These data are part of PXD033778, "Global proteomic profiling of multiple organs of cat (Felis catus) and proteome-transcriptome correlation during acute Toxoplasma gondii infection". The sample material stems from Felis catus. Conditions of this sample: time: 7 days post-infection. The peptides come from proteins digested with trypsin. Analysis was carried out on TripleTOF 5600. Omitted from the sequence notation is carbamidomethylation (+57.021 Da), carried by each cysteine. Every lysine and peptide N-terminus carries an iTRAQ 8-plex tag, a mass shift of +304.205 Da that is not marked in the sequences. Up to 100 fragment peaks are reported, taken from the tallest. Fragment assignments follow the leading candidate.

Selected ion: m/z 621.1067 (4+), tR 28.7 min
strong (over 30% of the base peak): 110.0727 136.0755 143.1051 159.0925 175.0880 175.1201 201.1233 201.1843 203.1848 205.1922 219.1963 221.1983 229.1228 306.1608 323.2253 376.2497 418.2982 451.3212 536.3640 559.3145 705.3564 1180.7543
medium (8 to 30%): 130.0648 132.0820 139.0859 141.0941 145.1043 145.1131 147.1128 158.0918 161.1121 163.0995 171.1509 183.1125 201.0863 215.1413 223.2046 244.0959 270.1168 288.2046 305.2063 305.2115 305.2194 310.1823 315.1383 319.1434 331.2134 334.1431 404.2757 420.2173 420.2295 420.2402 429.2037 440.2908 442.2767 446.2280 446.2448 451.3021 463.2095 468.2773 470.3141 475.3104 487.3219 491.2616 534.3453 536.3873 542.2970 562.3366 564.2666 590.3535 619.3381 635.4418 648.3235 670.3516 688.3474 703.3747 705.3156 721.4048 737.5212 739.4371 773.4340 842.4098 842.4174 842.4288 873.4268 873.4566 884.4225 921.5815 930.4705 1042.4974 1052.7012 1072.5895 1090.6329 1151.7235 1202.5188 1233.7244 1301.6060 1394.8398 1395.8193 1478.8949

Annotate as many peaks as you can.
158.0918  y1-NH3
175.1201  y1
429.2037  y4-NH3
446.2280  y4
470.3141  b3²⁺
542.2970  y5-NH3
559.3145  y5
670.3516  y6-H2O
737.5212  b1
739.4371  b8-H2O²⁺
873.4566  y8
921.5815  b3-H2O
1052.7012  b4
1180.7543  b5
1394.8398  b7
1478.8949  b8-NH3

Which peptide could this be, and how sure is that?
KTTLQVDTLNAELAAER - firm

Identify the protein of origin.
Myosin heavy chain 10 (MYH10, A0ABI7Z1Y0), residues 1782 to 1798.

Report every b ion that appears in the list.
b1, b3, b4, b5 and b7.

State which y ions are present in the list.
y1, y4, y5 and y8.